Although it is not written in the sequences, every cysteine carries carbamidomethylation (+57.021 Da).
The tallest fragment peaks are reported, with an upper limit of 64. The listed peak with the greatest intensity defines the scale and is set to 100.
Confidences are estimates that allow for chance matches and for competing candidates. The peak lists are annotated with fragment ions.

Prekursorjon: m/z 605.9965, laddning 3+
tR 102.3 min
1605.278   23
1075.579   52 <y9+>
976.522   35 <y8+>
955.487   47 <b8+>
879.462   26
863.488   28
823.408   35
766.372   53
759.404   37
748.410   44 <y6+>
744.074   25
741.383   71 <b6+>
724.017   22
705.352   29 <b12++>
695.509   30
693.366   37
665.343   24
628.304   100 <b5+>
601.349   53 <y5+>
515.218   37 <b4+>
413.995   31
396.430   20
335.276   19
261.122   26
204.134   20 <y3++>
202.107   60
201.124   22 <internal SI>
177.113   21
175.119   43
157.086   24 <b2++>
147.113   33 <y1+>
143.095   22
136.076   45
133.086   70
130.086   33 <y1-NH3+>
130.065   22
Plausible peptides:
1) (+42.01)-RNDSIIVDIFHGLFK (moderate)
Observed mass: 1814.968 Da

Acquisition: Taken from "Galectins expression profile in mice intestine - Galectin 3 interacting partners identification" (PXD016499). Source species: Mus musculus. The sample: strain: C57BL/6; material: jejunum enterocytes. Protein digestion was performed with trypsin. Ions fragmented via HCD.